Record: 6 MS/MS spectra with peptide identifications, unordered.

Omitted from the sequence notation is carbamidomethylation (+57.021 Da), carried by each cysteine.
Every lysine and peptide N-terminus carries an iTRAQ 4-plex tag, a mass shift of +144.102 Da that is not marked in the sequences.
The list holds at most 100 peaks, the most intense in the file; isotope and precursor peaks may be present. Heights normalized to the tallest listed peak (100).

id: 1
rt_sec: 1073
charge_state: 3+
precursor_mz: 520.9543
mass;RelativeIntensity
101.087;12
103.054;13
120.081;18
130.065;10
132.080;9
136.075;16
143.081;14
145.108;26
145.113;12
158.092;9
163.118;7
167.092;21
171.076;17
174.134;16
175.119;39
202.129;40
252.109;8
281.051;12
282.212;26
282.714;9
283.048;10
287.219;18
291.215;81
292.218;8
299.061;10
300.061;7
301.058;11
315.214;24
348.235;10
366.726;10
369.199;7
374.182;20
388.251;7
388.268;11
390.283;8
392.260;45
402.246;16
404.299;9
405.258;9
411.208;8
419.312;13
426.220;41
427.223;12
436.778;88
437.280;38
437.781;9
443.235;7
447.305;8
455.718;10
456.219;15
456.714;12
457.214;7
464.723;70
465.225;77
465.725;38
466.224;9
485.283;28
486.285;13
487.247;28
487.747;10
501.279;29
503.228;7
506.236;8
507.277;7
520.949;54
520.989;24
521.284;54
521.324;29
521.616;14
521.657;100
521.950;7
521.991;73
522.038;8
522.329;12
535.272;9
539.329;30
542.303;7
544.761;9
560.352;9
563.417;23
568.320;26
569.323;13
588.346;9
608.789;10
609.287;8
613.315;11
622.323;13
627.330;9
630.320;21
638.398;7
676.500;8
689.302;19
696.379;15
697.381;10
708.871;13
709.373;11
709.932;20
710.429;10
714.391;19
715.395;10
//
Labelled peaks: 282.212 -> y(2)²⁺, 282.714 -> y(2)²⁺ iso1, 291.215 -> y(1), 292.218 -> y(1) iso1, 374.182 -> b(2), 388.251 -> y(4)²⁺, 436.778 -> y(5)²⁺, 437.280 -> y(5)²⁺ iso1, 437.781 -> y(5)²⁺ iso2, 563.417 -> y(2), 689.302 -> b(4)
Best candidate: NDWEPPDKK (very likely, 90%)
Precursor error: +6.5 ppm; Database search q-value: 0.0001

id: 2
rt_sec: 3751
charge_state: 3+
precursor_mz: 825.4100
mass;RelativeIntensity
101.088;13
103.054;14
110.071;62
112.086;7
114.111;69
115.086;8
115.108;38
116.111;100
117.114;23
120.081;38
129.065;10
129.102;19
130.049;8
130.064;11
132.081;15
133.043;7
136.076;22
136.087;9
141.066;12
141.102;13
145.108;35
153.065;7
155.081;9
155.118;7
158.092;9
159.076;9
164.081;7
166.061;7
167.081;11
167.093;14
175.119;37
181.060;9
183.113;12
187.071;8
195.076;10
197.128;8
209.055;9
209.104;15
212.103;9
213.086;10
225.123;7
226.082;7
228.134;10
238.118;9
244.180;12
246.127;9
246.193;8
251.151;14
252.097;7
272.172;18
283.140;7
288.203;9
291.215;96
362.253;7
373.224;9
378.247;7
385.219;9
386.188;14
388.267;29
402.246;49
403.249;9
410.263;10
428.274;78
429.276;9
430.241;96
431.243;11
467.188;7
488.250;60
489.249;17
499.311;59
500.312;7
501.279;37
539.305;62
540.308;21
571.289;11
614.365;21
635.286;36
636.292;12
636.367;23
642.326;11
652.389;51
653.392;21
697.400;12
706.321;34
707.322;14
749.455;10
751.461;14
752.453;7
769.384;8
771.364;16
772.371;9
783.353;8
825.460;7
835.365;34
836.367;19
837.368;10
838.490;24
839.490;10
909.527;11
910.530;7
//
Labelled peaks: 110.071 -> immonium H, 112.086 -> immonium R-NH3, 114.111 -> reporter, 115.108 -> reporter, 116.111 -> reporter, 117.114 -> reporter, 133.043 -> immonium C(cam), 145.108 -> intact tag, 158.092 -> y(1)-NH3, 175.119 -> y(1), 244.180 -> b(1), 288.203 -> y(2), 373.224 -> b(2), 385.219 -> y(3)-NH3, 402.246 -> y(3), 403.249 -> y(3) iso1, 488.250 -> b(3), 489.249 -> b(3) iso1, 539.305 -> y(4), 540.308 -> y(4) iso1, 571.289 -> b(4)-CH4SO, 635.286 -> b(4), 636.292 -> b(4) iso1, 642.326 -> b(5)-CH4SO, 652.389 -> y(5), 653.392 -> y(5) iso1, 706.321 -> b(5), 707.322 -> b(5) iso1, 751.461 -> y(6), 771.364 -> b(6)-CH4SO, 772.371 -> b(6)-CH4SO iso1, 835.365 -> b(6), 836.367 -> b(6) iso1, 837.368 -> b(6) iso2, 838.490 -> y(7), 839.490 -> y(7) iso1, 909.527 -> y(8), 910.530 -> y(8) iso1
Best candidate: VEDM(ox)AELTCLNEASVLHNLR (near certain, 99%)
Precursor error: +0.8 ppm; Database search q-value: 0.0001

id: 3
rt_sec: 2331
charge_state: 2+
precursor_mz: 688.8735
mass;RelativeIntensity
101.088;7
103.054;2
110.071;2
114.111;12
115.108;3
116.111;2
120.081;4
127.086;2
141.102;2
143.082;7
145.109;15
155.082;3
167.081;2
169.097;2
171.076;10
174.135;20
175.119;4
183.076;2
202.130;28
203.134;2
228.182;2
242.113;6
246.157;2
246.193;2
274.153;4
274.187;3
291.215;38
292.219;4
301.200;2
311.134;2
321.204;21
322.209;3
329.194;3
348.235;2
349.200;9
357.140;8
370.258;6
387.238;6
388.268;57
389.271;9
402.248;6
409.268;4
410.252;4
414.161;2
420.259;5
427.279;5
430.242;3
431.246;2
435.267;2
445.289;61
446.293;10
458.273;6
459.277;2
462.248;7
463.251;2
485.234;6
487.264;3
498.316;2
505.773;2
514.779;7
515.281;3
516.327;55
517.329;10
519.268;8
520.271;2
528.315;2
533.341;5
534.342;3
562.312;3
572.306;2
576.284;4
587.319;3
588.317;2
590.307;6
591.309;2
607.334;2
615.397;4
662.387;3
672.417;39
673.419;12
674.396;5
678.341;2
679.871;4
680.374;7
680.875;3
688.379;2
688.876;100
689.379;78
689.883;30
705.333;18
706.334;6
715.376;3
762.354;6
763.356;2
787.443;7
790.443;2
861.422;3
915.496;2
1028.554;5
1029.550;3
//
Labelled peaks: 114.111 -> reporter, 115.108 -> reporter, 116.111 -> reporter, 145.109 -> intact tag, 246.157 -> a(1), 274.153 -> b(1), 274.187 -> y(1)-NH3, 291.215 -> y(1), 292.219 -> y(1) iso1, 387.238 -> b(2), 402.248 -> y(2)-H2O, 420.259 -> y(2), 458.273 -> b(3), 459.277 -> b(3) iso1, 533.341 -> y(3), 534.342 -> y(3) iso1, 587.319 -> b(4), 588.317 -> b(4) iso1, 662.387 -> y(4), 679.871 -> p-H2O²⁺, 680.374 -> p-NH3²⁺, 680.875 -> p-NH3²⁺ iso1, 688.876 -> p²⁺, 689.379 -> p²⁺ iso1, 689.883 -> p²⁺ iso2, 715.376 -> b(5), 790.443 -> y(5)
Best candidate: ELAEQELEK (very likely, 90%)
Precursor error: -8.3 ppm; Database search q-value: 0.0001

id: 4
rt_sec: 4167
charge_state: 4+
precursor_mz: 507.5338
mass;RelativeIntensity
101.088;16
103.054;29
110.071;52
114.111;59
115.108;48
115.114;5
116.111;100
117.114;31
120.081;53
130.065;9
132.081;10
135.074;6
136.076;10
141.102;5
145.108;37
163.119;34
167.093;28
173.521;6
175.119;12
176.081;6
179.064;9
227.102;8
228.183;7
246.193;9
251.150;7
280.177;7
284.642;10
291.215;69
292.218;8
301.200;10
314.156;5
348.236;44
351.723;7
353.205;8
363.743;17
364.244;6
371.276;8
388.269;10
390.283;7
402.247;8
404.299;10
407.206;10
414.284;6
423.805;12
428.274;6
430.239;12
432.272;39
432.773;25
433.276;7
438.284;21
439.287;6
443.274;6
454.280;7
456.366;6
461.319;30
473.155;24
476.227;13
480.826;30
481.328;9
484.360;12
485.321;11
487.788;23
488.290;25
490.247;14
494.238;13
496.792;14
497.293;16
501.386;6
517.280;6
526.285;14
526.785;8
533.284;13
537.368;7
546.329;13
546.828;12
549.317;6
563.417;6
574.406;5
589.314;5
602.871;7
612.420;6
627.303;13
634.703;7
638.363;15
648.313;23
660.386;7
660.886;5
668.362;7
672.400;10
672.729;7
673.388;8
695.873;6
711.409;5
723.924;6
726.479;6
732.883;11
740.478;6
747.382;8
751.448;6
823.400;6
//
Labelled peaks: 110.071 -> immonium H, 114.111 -> reporter, 115.108 -> reporter, 115.114 -> reporter, 116.111 -> reporter, 117.114 -> reporter, 120.081 -> immonium F, 136.076 -> immonium Y, 145.108 -> intact tag, 291.215 -> y(1), 292.218 -> y(1) iso1, 363.743 -> y(3)²⁺, 364.244 -> y(3)²⁺ iso1, 402.247 -> y(7)³⁺, 407.206 -> b(2), 432.272 -> y(4)²⁺, 432.773 -> y(4)²⁺ iso1, 433.276 -> y(4)²⁺ iso2, 476.227 -> b(3)-H2O, 487.788 -> y(5)-H2O²⁺, 488.290 -> y(5)-H2O²⁺ iso1, 494.238 -> b(3), 496.792 -> y(5)²⁺, 497.293 -> y(5)²⁺ iso1, 546.329 -> y(6)²⁺, 546.828 -> y(6)²⁺ iso1, 563.417 -> y(2), 589.314 -> b(4)-H2O, 602.871 -> y(7)²⁺, 660.386 -> y(8)²⁺, 660.886 -> y(8)²⁺ iso1, 726.479 -> y(3), 823.400 -> b(6)
Best candidate: FDSLTDLVEHYKK (near certain, 99%)
Precursor error: -2.0 ppm; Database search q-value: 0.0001

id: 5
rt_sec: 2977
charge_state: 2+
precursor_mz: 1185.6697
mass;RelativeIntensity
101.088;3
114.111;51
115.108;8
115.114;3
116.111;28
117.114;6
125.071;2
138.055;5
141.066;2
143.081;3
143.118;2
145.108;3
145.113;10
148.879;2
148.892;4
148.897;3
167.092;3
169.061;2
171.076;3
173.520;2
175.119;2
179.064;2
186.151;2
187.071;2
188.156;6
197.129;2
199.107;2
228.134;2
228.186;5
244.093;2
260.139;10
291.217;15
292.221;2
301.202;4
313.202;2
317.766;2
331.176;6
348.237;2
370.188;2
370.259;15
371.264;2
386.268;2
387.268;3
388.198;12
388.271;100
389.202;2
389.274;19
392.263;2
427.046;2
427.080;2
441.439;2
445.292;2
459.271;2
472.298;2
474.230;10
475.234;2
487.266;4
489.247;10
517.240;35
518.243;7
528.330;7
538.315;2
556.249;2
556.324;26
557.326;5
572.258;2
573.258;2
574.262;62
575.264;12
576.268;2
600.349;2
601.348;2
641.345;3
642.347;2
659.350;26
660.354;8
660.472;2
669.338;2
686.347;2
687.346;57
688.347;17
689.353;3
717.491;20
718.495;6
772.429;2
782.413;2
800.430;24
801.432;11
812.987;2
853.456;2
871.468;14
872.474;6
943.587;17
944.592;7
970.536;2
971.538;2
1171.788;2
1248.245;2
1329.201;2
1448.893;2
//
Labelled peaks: 114.111 -> reporter, 115.108 -> reporter, 115.114 -> reporter, 116.111 -> reporter, 117.114 -> reporter, 169.061 -> internal-GE-H2O, 187.071 -> internal-GE, 228.134 -> internal-VQ, 244.093 -> internal-GEG, 260.139 -> b(1), 291.217 -> y(1), 292.221 -> y(1) iso1, 331.176 -> b(2), 370.188 -> b(3)-H2O, 370.259 -> y(2)-H2O, 371.264 -> y(2)-H2O iso1, 388.198 -> b(3), 388.271 -> y(2), 389.202 -> b(3) iso1, 389.274 -> y(2) iso1, 459.271 -> internal-EGK, 489.247 -> a(4), 517.240 -> b(4), 518.243 -> b(4) iso1, 556.249 -> b(5)-H2O, 556.324 -> internal-PEGK, 557.326 -> internal-PEGK iso1, 574.262 -> b(5), 575.264 -> b(5) iso1, 576.268 -> b(5) iso2, 659.350 -> a(6), 660.354 -> a(6) iso1, 660.472 -> y(3), 669.338 -> b(6)-H2O, 687.346 -> b(6), 688.347 -> b(6) iso1, 689.353 -> b(6) iso2, 717.491 -> y(4), 718.495 -> y(4) iso1, 782.413 -> b(7)-H2O, 800.430 -> b(7), 801.432 -> b(7) iso1, 853.456 -> b(8)-H2O, 871.468 -> b(8), 872.474 -> b(8) iso1, 943.587 -> y(6), 944.592 -> y(6) iso1, 970.536 -> b(9), 971.538 -> b(9) iso1
Best candidate: DAGEGLLAVQITDPEGKPK (near certain, 99%)
Precursor error: +3.4 ppm; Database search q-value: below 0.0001

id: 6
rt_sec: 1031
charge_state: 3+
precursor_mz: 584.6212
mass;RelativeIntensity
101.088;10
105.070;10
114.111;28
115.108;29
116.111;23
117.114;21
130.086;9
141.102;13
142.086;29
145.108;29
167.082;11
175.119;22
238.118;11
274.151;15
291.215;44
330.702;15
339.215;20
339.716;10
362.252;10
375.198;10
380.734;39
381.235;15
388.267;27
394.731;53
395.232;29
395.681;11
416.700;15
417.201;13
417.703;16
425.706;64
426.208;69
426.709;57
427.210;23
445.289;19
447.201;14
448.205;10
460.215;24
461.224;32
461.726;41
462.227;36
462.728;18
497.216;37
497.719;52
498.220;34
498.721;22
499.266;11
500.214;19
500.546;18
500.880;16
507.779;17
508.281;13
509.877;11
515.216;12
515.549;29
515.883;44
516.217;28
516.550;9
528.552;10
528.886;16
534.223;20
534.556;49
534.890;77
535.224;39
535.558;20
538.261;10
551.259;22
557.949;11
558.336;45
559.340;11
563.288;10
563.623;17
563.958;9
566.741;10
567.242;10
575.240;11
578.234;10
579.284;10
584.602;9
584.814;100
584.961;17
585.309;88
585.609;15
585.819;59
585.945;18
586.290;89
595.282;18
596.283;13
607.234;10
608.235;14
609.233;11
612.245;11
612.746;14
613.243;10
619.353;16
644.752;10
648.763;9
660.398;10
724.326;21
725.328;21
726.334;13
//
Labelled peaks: 114.111 -> reporter, 115.108 -> reporter, 116.111 -> reporter, 117.114 -> reporter, 175.119 -> y(1), 274.151 -> b(1), 330.702 -> b(3)²⁺, 394.731 -> b(4)²⁺, 395.232 -> b(4)²⁺ iso1, 460.215 -> y(4)-CH4SO, 499.266 -> b(6)-NH3²⁺, 507.779 -> b(6)²⁺, 508.281 -> b(6)²⁺ iso1, 563.288 -> p-CH4SO³⁺, 563.623 -> p-CH4SO³⁺ iso1, 563.958 -> p-CH4SO³⁺ iso2, 660.398 -> b(3)
Best candidate: EKNQPEVDM(ox)SDR (very likely, 90%)
Precursor error: +1.0 ppm; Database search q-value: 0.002

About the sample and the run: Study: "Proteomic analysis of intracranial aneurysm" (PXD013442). The sample under study is from Homo sapiens. Pooled tissue disrupted in liquid nitrogen, lysed in 0.5% SDS/100 mM TEAB, BCA assay; serum pooled and depleted with MARS-14 column; iTRAQ labelling; LC-MS/MS on LTQ Orbitrap. The sample: material: brain vessel tissue; groups in itraq mix: control and three intracranial aneurysm subgroups (pooled). The protease used was trypsin. Data were collected with HCD fragmentation on LTQ Orbitrap.